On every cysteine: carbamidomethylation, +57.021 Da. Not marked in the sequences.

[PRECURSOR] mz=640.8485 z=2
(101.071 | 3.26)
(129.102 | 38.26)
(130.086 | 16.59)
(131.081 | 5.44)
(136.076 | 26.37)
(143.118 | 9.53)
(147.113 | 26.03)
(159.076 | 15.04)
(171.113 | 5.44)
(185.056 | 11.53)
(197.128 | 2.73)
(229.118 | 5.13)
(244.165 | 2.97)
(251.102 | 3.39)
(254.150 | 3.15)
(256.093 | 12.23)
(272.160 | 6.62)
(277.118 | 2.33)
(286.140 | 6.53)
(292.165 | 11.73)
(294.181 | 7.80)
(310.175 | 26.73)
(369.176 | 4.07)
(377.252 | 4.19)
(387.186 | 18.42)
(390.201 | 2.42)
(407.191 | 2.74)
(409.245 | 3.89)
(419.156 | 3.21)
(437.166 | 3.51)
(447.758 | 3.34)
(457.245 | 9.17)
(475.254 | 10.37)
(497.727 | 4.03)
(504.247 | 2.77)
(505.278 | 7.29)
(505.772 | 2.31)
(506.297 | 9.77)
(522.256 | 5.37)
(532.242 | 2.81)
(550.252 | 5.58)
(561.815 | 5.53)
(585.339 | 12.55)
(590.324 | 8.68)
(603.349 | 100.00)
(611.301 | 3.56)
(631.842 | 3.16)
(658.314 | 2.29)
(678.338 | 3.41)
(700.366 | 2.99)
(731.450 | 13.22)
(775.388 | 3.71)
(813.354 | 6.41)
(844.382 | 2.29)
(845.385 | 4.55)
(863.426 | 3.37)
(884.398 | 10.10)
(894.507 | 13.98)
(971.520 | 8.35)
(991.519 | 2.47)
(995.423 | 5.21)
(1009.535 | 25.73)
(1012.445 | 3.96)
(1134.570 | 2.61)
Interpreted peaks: [(603.349, "y5"), (129.102, "y1-H2O"), (310.175, "y2"), (136.076, "Imm-Y"), (147.113, "y1"), (1009.535, "y8"), (387.186, "b4"), (130.086, "y1-NH3"), (159.076, "b2"), (894.507, "y7"), (731.450, "y6"), (292.165, "y2-H2O"), (506.297, "y4"), (143.118, "int GI-CO"), (457.245, "int PPVY"), (590.324, "y10(2+)"), (971.520, "b9"), (294.181, "int PPV"), (272.160, "b3"), (286.140, "int GID"), (550.252, "b5"), (561.815, "y9(2+)"), (171.113, "int GI"), (131.081, "a2"), (522.256, "a5"), (229.118, "int ID"), (369.176, "b4-H2O"), (409.245, "y3"), (678.338, "b6"), (447.758, "y7(2+)"), (631.842, "precursor-H2O(2+)"), (254.150, "b3-H2O"), (244.165, "a3"), (532.242, "b5-H2O"), (504.247, "int DYKP"), (407.191, "int DYK"), (197.128, "int PV"), (991.519, "y8-H2O")]
Matches: {"TGIDYKPPVYK": "99%"}
Molecular formula: C61H93N13O17
Theoretical neutral mass: 1279.6812 Da
Explained intensity: 78%
Bond coverage: 10 of 10
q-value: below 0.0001

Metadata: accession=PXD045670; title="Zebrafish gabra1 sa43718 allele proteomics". This sample is of Danio rerio origin. Conditions of this sample: material: whole brain homogenate. Proteolysis: trypsin. Instrument = Q Exactive.